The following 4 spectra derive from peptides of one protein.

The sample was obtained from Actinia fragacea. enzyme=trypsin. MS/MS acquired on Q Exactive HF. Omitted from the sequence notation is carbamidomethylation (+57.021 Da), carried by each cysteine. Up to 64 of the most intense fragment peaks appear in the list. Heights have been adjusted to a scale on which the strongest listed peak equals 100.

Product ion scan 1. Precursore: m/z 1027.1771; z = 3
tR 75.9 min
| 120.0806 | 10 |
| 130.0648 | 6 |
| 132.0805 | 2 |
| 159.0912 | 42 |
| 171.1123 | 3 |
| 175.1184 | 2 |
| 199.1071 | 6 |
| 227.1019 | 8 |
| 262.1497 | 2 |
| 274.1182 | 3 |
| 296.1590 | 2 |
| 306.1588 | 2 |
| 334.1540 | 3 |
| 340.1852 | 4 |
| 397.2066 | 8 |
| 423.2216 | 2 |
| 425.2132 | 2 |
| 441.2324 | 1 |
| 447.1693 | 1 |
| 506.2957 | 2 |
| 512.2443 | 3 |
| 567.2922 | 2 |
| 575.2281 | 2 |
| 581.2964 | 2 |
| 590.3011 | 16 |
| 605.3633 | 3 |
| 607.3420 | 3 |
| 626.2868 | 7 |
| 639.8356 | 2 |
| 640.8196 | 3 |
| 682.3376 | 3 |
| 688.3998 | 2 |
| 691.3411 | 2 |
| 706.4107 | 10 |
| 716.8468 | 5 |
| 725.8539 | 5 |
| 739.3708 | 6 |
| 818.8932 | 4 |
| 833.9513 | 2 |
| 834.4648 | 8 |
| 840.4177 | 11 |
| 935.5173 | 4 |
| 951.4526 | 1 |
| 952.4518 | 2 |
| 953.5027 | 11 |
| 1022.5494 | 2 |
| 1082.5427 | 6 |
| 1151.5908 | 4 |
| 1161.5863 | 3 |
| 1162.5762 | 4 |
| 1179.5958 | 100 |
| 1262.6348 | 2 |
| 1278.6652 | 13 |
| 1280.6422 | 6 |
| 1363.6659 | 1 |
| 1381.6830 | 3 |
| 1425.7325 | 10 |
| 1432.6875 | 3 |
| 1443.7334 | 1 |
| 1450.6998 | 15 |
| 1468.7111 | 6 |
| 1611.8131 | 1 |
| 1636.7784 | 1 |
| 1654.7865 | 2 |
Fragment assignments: 175.1184 (y1 +R), 262.1497 (y2 +S), 425.2132 (y3 +Y), 512.2443 (y4 +S), 626.2868 (y5 +N), 739.3708 (y6 +L), 840.4177 (y7 +T), 953.5027 (y8 +L), 1082.5427 (y9 +E), 1179.5958 (y10 +P), 590.3011 (y10 2+), 1278.6652 (y11 +V), 639.8356 (y11 2+), 1425.7325 (y12 +F), 1611.8131 (y13 +W), 199.1071 (b2 +TP), 296.1590 (b3 +P), 397.2066 (b4 +T), 607.3420 (b6 +PL), 706.4107 (b7 +V), 834.4648 (b8 +Q), 935.5173 (b9 +T), 1022.5494 (b10 +S), 1151.5908 (b11 +E), 1280.6422 (b12 +E), 1381.6830 (b13 +T), 1468.7111 (b14 +S), 1654.7865 (b15 +W), 1161.5863 (y10-H2O), 1162.5762 (y10-NH3), 581.2964 (y10-H2O 2+), 1432.6875 (y25-NH3 2+), 688.3998 (b7-H2O), 1363.6659 (b13-H2O), 1450.6998 (b14-H2O), 1636.7784 (b15-H2O), 171.1123 (a2), 227.1019 (int(PE)), 274.1182 (int(SW)), 306.1588 (int(WF-CO)), 334.1540 (int(WF)), 340.1852 (int(PEL)), 441.2324 (int(PELT)), 447.1693 (int(TSEE)), 506.2957 (int(PPTPL)), 605.3633 (int(PPTPLV)), 120.0806 (immonium F), 159.0912 (immonium W)
Candidate: TPPTPLVQTSEETSWFVPELTLNSYSR, high, 98%

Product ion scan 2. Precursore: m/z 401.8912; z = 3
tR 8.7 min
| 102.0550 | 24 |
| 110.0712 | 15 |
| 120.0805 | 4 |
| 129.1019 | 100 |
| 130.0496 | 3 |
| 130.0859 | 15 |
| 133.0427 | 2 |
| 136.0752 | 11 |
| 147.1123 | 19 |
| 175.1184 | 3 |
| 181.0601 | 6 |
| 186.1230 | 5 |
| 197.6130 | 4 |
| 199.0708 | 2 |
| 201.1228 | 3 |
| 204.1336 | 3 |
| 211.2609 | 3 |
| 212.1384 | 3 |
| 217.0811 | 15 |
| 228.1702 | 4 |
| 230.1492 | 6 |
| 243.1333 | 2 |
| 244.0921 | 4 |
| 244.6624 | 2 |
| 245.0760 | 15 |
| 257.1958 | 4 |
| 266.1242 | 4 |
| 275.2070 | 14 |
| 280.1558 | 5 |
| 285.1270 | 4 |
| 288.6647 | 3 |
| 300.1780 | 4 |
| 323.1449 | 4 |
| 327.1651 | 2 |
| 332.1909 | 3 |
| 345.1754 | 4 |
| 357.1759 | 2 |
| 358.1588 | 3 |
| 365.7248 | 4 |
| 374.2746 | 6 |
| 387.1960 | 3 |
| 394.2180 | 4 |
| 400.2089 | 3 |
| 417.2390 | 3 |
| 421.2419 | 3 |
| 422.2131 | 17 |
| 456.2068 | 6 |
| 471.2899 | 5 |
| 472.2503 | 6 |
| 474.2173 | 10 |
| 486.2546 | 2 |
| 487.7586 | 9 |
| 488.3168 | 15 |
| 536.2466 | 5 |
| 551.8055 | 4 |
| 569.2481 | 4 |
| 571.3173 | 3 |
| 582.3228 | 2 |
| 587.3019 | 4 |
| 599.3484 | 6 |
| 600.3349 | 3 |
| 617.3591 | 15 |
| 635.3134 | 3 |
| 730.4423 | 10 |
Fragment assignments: 147.1123 (y1 +K), 275.2070 (y2 +K), 374.2746 (y3 +V), 488.3168 (y4 +N), 244.6624 (y4 2+), 617.3591 (y5 +E), 730.4423 (y6 +L), 365.7248 (y6 2+), 487.7586 (y8 2+ +DE), 551.8055 (y9 2+ +K), 230.1492 (b2 +TK), 345.1754 (b3 +D), 474.2173 (b4 +E), 587.3019 (b5 +L), 129.1019 (y1-H2O), 130.0859 (y1-NH3), 257.1958 (y2-H2O), 471.2899 (y4-NH3), 599.3484 (y5-H2O), 600.3349 (y5-NH3), 300.1780 (y5-H2O 2+), 421.2419 (y7-H2O 2+), 212.1384 (b2-H2O), 327.1651 (b3-H2O), 456.2068 (b4-H2O), 357.1759 (int(LEN)), 358.1588 (int(DEL)), 486.2546 (int(KDEL)), 102.0550 (immonium E)
Candidate: TKDELENVKK, high, 99%

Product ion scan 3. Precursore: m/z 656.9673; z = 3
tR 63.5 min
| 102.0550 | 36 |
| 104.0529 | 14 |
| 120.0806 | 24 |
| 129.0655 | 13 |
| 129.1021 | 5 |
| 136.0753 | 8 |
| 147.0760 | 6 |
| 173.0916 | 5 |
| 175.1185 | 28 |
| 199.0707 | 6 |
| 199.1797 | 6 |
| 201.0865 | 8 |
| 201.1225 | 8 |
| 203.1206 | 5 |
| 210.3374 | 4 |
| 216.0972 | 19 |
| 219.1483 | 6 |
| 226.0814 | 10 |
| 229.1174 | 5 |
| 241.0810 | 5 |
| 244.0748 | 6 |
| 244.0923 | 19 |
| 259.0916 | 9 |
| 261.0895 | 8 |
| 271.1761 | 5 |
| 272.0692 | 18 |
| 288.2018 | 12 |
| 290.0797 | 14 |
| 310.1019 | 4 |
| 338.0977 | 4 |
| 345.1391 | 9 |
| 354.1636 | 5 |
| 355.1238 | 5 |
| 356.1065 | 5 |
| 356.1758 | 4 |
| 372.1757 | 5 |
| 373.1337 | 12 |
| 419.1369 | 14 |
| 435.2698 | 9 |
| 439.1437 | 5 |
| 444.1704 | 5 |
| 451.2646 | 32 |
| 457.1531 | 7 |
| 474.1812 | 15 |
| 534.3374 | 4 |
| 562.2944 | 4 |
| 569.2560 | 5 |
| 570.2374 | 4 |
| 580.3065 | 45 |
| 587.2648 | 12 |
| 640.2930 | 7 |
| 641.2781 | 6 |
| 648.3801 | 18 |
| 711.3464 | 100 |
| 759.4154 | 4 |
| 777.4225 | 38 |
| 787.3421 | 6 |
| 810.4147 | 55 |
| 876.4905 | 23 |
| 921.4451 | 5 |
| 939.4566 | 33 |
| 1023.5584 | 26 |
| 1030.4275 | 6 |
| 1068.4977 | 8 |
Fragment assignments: 175.1185 (y1 +R), 288.2018 (y2 +L), 451.2646 (y3 +Y), 580.3065 (y4 +E), 711.3464 (y5 +M), 356.1758 (y5 2+), 810.4147 (y6 +V), 939.4566 (y7 +E), 1068.4977 (y8 +E), 216.0972 (b2 +TN), 345.1391 (b3 +E), 474.1812 (b4 +E), 587.2648 (b5 +L), 787.3421 (b7 +AE), 1030.4275 (b9 +NE), 271.1761 (y2-NH3), 562.2944 (y4-H2O), 921.4451 (y7-H2O), 199.0707 (b2-NH3), 457.1531 (b4-NH3), 569.2560 (b5-H2O), 570.2374 (b5-NH3), 640.2930 (b6-H2O), 641.2781 (b6-NH3), 173.0916 (int(AE-CO)), 201.0865 (int(AE)), 201.1225 (int(EV-CO)), 226.0814 (int(NE-H2O)), 229.1174 (int(EV)), 241.0810 (int(EE-H2O)), 244.0923 (int(NE)), 259.0916 (int(EE)), 261.0895 (int(ME)), 354.1636 (int(EEL-H2O)), 355.1238 (int(NEE-H2O)), 372.1757 (int(EEL)), 373.1337 (int(NEE)), 444.1704 (int(AENE)), 102.0550 (immonium E), 104.0529 (immonium M), 136.0753 (immonium Y)
Candidate: TNEELAENEEVMEYLR, high, 99%

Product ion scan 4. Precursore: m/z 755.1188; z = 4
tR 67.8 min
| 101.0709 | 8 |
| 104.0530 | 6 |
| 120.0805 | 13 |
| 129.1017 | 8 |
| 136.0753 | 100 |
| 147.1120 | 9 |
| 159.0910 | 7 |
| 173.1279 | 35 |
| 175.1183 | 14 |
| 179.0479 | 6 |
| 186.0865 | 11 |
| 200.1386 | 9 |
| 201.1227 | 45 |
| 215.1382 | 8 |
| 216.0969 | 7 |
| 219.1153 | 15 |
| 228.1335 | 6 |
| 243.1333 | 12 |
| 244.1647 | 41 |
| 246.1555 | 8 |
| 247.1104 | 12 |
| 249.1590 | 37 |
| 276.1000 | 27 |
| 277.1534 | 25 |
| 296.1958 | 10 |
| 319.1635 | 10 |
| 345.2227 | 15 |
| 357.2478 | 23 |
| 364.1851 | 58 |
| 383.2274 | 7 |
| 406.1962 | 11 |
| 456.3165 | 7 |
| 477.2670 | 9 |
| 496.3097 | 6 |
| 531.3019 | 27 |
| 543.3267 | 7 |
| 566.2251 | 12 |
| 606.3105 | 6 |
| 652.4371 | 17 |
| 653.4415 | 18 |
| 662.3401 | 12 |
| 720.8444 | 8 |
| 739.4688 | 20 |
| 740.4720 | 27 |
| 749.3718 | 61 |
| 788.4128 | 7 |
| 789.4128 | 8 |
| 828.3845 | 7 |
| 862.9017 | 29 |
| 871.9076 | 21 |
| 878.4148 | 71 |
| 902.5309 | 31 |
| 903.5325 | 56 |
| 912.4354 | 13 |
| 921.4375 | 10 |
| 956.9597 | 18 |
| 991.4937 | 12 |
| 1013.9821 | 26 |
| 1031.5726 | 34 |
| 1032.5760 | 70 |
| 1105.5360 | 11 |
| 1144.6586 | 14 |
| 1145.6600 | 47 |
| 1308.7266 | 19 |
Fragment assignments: 175.1183 (y1 +R), 246.1555 (y2 +A), 345.2227 (y3 +V), 531.3019 (y4 +W), 662.3401 (y5 +M), 749.3718 (y6 +S), 878.4148 (y7 +E), 991.4937 (y8 +I), 1105.5360 (y9 +N), 247.1104 (b2 +M[Oxidation]V), 566.2251 (b5 +GFD), 720.8444 (b14 2+), 828.3845 (b17 2+ +TGG), 871.9076 (b18 2+ +S), 921.4375 (b19 2+ +V), 956.9597 (b20 2+ +A), 1013.9821 (b21 2+ +N), 862.9017 (b18-H2O 2+), 912.4354 (b19-H2O 2+), 219.1153 (a2), 186.0865 (int(AGG)), 216.0969 (int(TGG)), 104.0530 (immonium M), 120.0805 (immonium F), 159.0910 (immonium W)
Candidate: M[Oxidation]VGFDPDKAGGHLVTGGSVANIESMWVAR, high, 99%

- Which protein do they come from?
  Uncharacterized protein LOC116287357 (LOC116287357, A0A6P8H0D8, Actinia tenebrosa).

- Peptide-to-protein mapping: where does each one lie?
  TKDELENVKK (95-104), MVGFDPDKAGGHLVTGGSVANIESMWVAR (166-194), TPPTPLVQTSEETSWFVPELTLNSYSR (402-428), TNEELAENEEVMEYLR (571-586).

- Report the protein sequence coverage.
  The sequence coverage is 82 of 946 residues, equal to 9%.